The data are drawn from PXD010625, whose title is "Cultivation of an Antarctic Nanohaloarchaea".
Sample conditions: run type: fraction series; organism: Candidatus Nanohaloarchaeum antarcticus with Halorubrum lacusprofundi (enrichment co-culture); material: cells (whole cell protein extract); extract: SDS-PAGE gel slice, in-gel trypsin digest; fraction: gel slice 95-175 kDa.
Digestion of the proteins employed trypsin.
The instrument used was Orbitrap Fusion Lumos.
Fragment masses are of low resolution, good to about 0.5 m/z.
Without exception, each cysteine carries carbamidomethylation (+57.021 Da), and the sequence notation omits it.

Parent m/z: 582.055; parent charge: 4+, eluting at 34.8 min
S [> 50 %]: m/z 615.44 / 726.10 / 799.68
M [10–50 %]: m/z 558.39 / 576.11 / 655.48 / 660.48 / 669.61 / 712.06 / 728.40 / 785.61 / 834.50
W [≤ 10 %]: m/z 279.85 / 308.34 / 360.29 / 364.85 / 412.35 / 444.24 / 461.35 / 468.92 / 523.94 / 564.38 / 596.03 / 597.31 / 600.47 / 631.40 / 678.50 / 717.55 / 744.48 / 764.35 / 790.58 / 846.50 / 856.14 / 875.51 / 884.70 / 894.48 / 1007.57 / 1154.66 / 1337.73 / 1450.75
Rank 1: AGLSDPHRPN[Deamidated]GSFLFLGPTGVGK
Confidence: 0.95
Alternative assignments: none
Modified residues: deamidation on N10 | Molecular formula: C105H161N29O31 | Theoretical neutral mass: 2324.1913 Da | Intensity explained: 72% | Backbone bonds with an ion: 11 of 22 | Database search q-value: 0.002
What each peak is: 726.10 b14++ | 799.68 b15++ | 615.44 y7+ | 669.61 b13++ | 558.39 y6+ | 728.40 y8+ | 834.50 b8+ | 279.85 y6++ | 523.94 b10++ | 875.51 y9+ | 461.35 y5+ | 1450.75 b14+ | 631.40 y13-H2O++ | 360.29 y4+ | 308.34 y7++ | 597.31 y7-H2O+ | 856.14 b16++ | 444.24 b5+ | 790.58 b15-H2O++ | 1337.73 b13+ | 364.85 y8++ | 678.50 b7+